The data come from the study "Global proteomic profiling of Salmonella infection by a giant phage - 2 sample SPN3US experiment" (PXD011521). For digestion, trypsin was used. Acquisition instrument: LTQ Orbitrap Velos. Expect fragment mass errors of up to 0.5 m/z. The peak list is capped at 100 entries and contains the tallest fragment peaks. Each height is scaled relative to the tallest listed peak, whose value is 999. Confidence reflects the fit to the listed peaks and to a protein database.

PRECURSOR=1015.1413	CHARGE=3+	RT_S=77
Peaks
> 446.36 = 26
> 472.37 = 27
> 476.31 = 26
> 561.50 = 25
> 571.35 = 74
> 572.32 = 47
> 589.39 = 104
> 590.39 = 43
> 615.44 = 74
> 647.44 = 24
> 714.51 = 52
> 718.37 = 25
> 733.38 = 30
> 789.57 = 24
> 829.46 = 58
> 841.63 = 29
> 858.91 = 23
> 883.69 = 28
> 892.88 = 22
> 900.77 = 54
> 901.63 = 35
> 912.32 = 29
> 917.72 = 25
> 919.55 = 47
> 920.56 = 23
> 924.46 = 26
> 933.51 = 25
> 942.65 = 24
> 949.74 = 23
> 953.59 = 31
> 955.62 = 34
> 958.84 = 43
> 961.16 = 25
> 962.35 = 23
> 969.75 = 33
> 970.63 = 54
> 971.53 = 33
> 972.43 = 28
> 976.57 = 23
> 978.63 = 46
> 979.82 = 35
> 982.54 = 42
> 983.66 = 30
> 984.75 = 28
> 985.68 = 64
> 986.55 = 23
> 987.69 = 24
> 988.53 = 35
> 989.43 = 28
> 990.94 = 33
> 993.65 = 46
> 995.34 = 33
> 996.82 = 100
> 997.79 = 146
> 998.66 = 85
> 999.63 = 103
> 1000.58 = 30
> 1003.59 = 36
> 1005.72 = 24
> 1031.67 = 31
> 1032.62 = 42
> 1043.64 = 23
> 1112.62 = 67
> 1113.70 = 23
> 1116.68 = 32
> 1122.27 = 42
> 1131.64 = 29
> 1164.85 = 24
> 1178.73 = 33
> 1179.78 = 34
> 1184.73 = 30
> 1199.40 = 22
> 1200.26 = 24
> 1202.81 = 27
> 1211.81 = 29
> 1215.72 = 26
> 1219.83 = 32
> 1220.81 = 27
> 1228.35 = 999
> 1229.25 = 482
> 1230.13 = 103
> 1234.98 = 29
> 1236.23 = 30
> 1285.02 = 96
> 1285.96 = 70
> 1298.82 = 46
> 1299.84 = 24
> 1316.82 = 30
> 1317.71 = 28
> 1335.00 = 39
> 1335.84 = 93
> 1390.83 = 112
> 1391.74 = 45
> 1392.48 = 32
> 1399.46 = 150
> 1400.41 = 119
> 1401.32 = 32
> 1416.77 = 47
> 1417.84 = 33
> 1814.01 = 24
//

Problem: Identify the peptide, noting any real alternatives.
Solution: VM[Oxidation]QTLPDVEQAVAHAC[Carbamidomethyl]VFNQAAATGGDAR, probability 99%

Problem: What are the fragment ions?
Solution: 476.31 is b4, 571.35 is b5-H2O, 589.39 is b5, 590.39 is b5 M+1, 647.44 is y7, 718.37 is y8, 789.57 is y9, 1031.67 is y11, 1122.27 is y22++, 1178.73 is y12, 1179.78 is y23++, 1228.35 is y24++, 1285.02 is y25++ or b24++, 1390.83 is b27-H2O++ or y27-NH3++, 1399.46 is y27++

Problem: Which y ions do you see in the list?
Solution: y7, y8, y9, y11, y12, y22, y23, y24 and y27.

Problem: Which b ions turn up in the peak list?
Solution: b4 and b5.